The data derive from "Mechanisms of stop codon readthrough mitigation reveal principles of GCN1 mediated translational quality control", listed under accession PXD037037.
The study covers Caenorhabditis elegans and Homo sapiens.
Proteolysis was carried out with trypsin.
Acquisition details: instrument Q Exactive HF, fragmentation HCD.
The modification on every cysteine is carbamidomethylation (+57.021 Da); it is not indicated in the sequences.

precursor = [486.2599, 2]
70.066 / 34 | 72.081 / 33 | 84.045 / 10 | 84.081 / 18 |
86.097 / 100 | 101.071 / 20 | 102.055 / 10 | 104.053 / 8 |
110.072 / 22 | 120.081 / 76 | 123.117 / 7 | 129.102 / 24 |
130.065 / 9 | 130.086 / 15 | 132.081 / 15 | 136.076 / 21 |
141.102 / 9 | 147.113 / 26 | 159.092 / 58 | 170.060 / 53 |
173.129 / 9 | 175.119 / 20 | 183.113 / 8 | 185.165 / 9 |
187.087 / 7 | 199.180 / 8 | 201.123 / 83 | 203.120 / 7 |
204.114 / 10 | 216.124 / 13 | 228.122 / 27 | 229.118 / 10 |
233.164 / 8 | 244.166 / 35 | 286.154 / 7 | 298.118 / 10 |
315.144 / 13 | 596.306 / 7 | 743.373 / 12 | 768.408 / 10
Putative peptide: WQVWQPK [firm]
Formula: C48H66N12O10
Calculated mass: 970.5025 Da
Precursor mass error: +2.8 ppm
Neutral mass: 970.505 Da
Assigned peaks:
70.066 / 34 "imm(P)" | 72.081 / 33 "imm(V)" | 84.045 / 10 "imm(Q-NH3)" | 84.081 / 18 "imm(K-NH3)" |
86.097 / 100 "none" | 101.071 / 20 "imm(Q)" | 102.055 / 10 "none" | 104.053 / 8 "none" |
110.072 / 22 "none" | 120.081 / 76 "none" | 123.117 / 7 "none" | 129.102 / 24 "y1-H2O" |
130.065 / 9 "none" | 130.086 / 15 "y1-NH3" | 132.081 / 15 "none" | 136.076 / 21 "none" |
141.102 / 9 "none" | 147.113 / 26 "y1" | 159.092 / 58 "imm(W)" | 170.060 / 53 "none" |
173.129 / 9 "none" | 175.119 / 20 "none" | 183.113 / 8 "none" | 185.165 / 9 "none" |
187.087 / 7 "none" | 199.180 / 8 "none" | 201.123 / 83 "none" | 203.120 / 7 "none" |
204.114 / 10 "none" | 216.124 / 13 "none" | 228.122 / 27 "none" | 229.118 / 10 "none" |
233.164 / 8 "none" | 244.166 / 35 "y2" | 286.154 / 7 "none" | 298.118 / 10 "b2-NH3" |
315.144 / 13 "b2" | 596.306 / 7 "none" | 743.373 / 12 "none" | 768.408 / 10 "y6-NH3"